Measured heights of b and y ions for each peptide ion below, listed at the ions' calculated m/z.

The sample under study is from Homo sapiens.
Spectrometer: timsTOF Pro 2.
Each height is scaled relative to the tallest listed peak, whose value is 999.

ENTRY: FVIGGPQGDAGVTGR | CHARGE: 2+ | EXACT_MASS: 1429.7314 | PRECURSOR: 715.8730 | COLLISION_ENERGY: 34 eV
#1 247.144   623 b2+
#2 333.188   623 y3+
#3 360.228   318 b3+
#4 474.271   753 b5+
#5 489.278   610 y5+
#6 560.315   513 y6+
#7 675.342   915 y7+
#8 699.382   123 b7+
#9 732.363   318 y8+
#10 860.422   396 y9+
#11 957.475   584 y10+
#12 999.489   149 b11+
#13 1014.496   389 y11+
#14 1071.518   999 y12+
#15 1184.602   578 y13+

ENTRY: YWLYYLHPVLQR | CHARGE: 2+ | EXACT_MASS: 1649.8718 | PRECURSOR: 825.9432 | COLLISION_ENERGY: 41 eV
#1 350.150   602 b2+
#2 463.234   577 b3+
#3 515.330   378 y4+
#4 612.383   980 y5+
#5 626.297   749 b4+
#6 749.442   999 y6+
#7 789.361   243 b5+
#8 862.526   391 y7+
#9 902.445   256 b6+
#10 1025.589   282 y8+
#11 1039.504   397 b7+
#12 1136.556   340 b8+
#13 1188.652   826 y9+
#14 1301.736   493 y10+
#15 1476.767   288 b11+

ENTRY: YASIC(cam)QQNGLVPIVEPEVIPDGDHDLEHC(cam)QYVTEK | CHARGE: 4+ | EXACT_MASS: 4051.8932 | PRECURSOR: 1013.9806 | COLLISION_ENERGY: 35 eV
#1 435.224   455 b4+
#2 1135.520   999 b10+
#3 1191.039   677 y20++
#4 1234.589   948 b11+
#5 1255.561   645 y21++
#6 1305.095   860 y22++
#7 1410.163   910 y24++
#8 1444.725   461 b13+

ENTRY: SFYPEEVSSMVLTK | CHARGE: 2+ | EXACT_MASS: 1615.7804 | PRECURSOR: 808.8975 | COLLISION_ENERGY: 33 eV
#1 235.108   540 b2+
#2 398.171   678 b3+
#3 460.313   500 y4+
#4 591.353   264 y5+
#5 678.385   824 y6+
#6 753.309   999 b6+
#7 765.417   406 y7+
#8 852.377   512 b7+
#9 864.486   370 y8+
#10 939.409   475 b8+
#11 993.529   231 y9+
#12 1122.571   508 y10+
#13 1219.624   540 y11+
#14 1369.634   276 b12+
#15 1382.687   203 y12+

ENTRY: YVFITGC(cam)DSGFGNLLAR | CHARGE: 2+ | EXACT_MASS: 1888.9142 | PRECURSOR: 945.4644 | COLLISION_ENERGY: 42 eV
#1 263.139   671 b2+
#2 359.240   595 y3+
#3 410.207   561 b3+
#4 523.292   534 b4+
#5 586.367   294 y5+
#6 624.339   630 b5+
#7 643.389   999 y6+
#8 681.361   540 b6+
#9 790.457   363 y7+
#10 841.391   520 b7+
#11 847.478   493 y8+
#12 934.510   465 y9+
#13 956.418   62 b8+
#14 1049.537   164 y10+
#15 1209.568   342 y11+
#16 1247.540   274 b11+
#17 1266.590   356 y12+
#18 1367.637   787 y13+
#19 1480.721   335 y14+
#20 1531.689   356 b14+

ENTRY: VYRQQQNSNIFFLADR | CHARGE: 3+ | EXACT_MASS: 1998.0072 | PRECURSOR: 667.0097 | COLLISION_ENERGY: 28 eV
#1 384.706   375 y6++
#2 441.248   294 y7++
#3 474.267   249 y4+
#4 547.299   147 b4+
#5 559.771   298 b9++
#6 616.313   127 b10++
#7 621.336   759 y5+
#8 689.847   175 b11++
#9 768.404   999 y6+
#10 803.416   103 b6+
#11 881.488   273 y7+
#12 1118.534   109 b9+
#13 1231.618   179 b10+
#14 1378.686   106 b11+

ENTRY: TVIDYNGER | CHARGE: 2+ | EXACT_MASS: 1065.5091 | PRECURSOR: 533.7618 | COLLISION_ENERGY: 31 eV
#1 304.162   130 y2+
#2 429.234   223 b4+
#3 475.226   430 y4+
#4 638.289   430 y5+
#5 753.316   613 y6+
#6 866.400   999 y7+
#7 965.469   288 y8+

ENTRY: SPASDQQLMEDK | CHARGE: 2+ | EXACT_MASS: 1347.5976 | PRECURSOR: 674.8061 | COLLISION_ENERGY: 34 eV
#1 256.129   614 b3+
#2 262.140   338 y2+
#3 343.161   489 b4+
#4 391.182   265 y3+
#5 458.188   614 b5+
#6 522.223   999 y4+
#7 586.247   338 b6+
#8 635.307   520 y5+
#9 714.305   599 b7+
#10 763.365   557 y6+
#11 827.389   489 b8+
#12 891.424   494 y7+
#13 958.430   437 b9+
#14 1006.451   338 y8+
#15 1087.472   780 b10+
#16 1093.483   864 y9+
#17 1164.520   239 y10+
#18 1261.573   52 y11+

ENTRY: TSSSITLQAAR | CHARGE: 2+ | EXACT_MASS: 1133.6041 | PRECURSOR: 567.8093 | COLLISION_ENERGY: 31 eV
#1 317.193   446 y3+
#2 363.151   468 b4+
#3 445.252   617 y4+
#4 558.336   425 y5+
#5 659.383   999 y6+
#6 772.468   907 y7+
#7 859.500   453 y8+
#8 946.532   723 y9+
#9 960.500   829 b10+

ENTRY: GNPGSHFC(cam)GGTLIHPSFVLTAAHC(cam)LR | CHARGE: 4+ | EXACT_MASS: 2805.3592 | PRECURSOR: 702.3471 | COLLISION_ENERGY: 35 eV
#1 293.150   656 y4++
#2 414.711   599 y7++
#3 448.234   500 y3+
#4 471.253   473 y8++
#5 550.237   380 b6+
#6 585.293   999 y4+
#7 594.321   515 y10++
#8 637.837   614 y11++
#9 649.801   609 b13++
#10 656.330   593 y5+
#11 686.364   609 y12++
#12 697.305   333 b7+
#13 718.330   432 b14++
#14 727.367   983 y6+
#15 754.893   359 y13++
#16 811.435   578 y14++
#17 828.414   843 y7+
#18 867.977   328 y15++
#19 883.907   406 b17++
#20 933.441   484 b18++
#21 941.499   328 y8+
#22 947.012   484 y17++
#23 975.523   650 y18++
#24 989.983   338 b19++
#25 1040.567   323 y9+
#26 1129.072   421 y20++
#27 1185.511   250 b12+
#28 1197.602   286 y21++
#29 1274.667   531 y11+
#30 1298.595   515 b13+
#31 1371.720   109 y12+

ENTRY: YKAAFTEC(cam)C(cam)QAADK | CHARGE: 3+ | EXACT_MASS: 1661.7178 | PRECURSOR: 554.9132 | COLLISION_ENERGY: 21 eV
#1 333.177   207 y3+
#2 404.214   344 y4+
#3 406.203   999 b7++
#4 426.671   607 y7++
#5 434.240   511 b4+
#6 486.218   307 b8++
#7 491.192   509 y8++
#8 532.273   228 y5+
#9 541.716   448 y9++
#10 581.308   230 b5+
#11 630.263   233 b10++
#12 650.768   413 y11++
#13 665.781   461 b11++
#14 682.356   291 b6+
#15 692.303   363 y6+
#16 750.334   241 y13++
#17 758.813   416 b13++
#18 811.398   294 b7+
#19 852.334   440 y7+
#20 981.376   329 y8+

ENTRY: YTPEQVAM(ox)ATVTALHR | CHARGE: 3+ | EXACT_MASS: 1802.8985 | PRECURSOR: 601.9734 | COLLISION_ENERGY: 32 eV
#1 265.118   405 b2+
#2 491.214   303 b4+
#3 496.299   594 y4+
#4 597.347   999 y5+
#5 619.272   316 b5+
#6 657.353   708 y12++
#7 696.415   215 y6+
#8 718.341   809 b6+
#9 770.401   607 y14++
#10 789.378   436 b7+
#11 797.463   348 y7+
#12 868.500   632 y8+